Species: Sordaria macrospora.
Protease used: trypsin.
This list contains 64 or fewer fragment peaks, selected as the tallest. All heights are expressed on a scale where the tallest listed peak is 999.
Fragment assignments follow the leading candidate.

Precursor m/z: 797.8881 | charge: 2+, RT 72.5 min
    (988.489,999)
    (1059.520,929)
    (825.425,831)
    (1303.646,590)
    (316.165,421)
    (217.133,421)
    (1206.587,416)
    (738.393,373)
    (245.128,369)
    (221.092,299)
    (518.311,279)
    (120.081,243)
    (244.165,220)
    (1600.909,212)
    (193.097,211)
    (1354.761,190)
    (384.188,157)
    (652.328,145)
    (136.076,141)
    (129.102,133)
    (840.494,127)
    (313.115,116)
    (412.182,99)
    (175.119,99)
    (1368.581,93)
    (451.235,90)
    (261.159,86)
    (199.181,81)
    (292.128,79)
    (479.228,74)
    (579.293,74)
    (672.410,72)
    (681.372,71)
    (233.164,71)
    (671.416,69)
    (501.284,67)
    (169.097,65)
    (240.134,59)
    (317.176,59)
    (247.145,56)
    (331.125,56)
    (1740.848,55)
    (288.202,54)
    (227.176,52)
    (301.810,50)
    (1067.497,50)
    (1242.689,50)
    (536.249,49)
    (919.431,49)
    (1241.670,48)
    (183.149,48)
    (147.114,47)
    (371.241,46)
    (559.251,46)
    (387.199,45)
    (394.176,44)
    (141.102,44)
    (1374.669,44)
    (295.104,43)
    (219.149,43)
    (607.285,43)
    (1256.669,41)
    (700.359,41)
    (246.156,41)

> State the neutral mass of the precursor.
Multiplying (m/z − 1.00728) by 2 gives a neutral mass of 1593.762 Da.

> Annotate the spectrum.
y1 175.119 | y4 518.311 | y5 681.372 | y6 738.393 | y7 825.425 | y8 988.489 | y9 1059.520 | y10 1206.587 | y11 1303.646 | y11²⁺ 652.328 | y12 1374.669 | b2 221.092 | b3 292.128 | b5 536.249 | b6 607.285 | y4-NH3 501.284 | a2 193.097 | a6 579.293 | internal AP-CO 141.102 | internal AP 169.097 | internal PF-CO 217.133 | internal VF-CO 219.149 | internal PF 245.128 | internal VF 247.145 | internal APF 316.165 | internal APFA 387.199 | internal YAPF 479.228 | imm(F) 120.081 | imm(Y) 136.076

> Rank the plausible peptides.
GYAPFAYSGYPVFR, probability 0.99

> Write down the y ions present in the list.
y1, y4, y5, y6, y7, y8, y9, y10, y11 and y12.

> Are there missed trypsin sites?
There are none.

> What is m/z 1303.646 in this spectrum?
The identity of the m/z 1303.646 peak is y11: the last 11 residues (PFAYSGYPVFR), charge 1+.